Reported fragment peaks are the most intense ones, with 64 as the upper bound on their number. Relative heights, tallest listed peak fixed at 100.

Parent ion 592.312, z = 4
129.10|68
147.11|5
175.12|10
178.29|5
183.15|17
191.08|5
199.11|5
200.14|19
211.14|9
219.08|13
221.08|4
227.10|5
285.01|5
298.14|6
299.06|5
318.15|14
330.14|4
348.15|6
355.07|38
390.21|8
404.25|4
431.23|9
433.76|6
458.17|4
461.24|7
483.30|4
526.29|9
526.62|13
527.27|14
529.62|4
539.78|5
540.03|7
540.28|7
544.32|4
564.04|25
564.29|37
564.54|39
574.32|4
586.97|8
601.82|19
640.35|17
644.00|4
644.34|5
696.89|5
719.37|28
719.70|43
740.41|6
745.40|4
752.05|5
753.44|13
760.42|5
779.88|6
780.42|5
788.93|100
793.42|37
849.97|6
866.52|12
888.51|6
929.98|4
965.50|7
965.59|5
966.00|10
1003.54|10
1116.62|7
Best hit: LPPEAC(+57.02)LPSAKPVGQPTRYER (probable, 90%)
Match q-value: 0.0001
Protein: Sterol regulatory element-binding protein cleavage-activating protein (SCAP, Q12770)
Organism: Homo sapiens
Precursor neutral mass: 2365.219 Da
Order not shown by the fragments: P3-E4, P8-K11, P12-E20
Explained peaks:
129.10|68 "none"
147.11|5 "none"
175.12|10 "y1"
178.29|5 "none"
183.15|17 "a2"
191.08|5 "none"
199.11|5 "none"
200.14|19 "none"
211.14|9 "b2"
219.08|13 "none"
221.08|4 "none"
227.10|5 "none"
285.01|5 "none"
298.14|6 "none"
299.06|5 "none"
318.15|14 "none"
330.14|4 "none"
348.15|6 "none"
355.07|38 "none"
390.21|8 "none"
404.25|4 "none"
431.23|9 "none"
433.76|6 "none"
458.17|4 "none"
461.24|7 "none"
483.30|4 "none"
526.29|9 "none"
526.62|13 "none"
527.27|14 "none"
529.62|4 "none"
539.78|5 "y19(4+)"
540.03|7 "y19(4+)+i"
540.28|7 "y19(4+)+2i"
544.32|4 "none"
564.04|25 "y20(4+)"
564.29|37 "y20(4+)+i"
564.54|39 "y20(4+)+2i"
574.32|4 "none"
586.97|8 "none"
601.82|19 "y10(2+)"
640.35|17 "none"
644.00|4 "y17(3+)"
644.34|5 "y17(3+)+i"
696.89|5 "none"
719.37|28 "y19(3+)"
719.70|43 "y19(3+)+i"
740.41|6 "none"
745.40|4 "none"
752.05|5 "none"
753.44|13 "none"
760.42|5 "none"
779.88|6 "none"
780.42|5 "none"
788.93|100 "none"
793.42|37 "y14(2+)"
849.97|6 "y15(2+)"
866.52|12 "none"
888.51|6 "none"
929.98|4 "y16(2+)"
965.50|7 "y17(2+)"
965.59|5 "none"
966.00|10 "y17(2+)+i"
1003.54|10 "none"
1116.62|7 "none"

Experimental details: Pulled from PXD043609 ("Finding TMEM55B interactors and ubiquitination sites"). The sample was prepared from Homo sapiens. Recorded for this sample: strain: U2OS; material: cells; genotype: overexpression of TMEM55B-GFP; extract: GFP immunoprecipitation, gel bands. Proteins were digested with trypsin. Data were collected with HCD fragmentation on Orbitrap Fusion Lumos.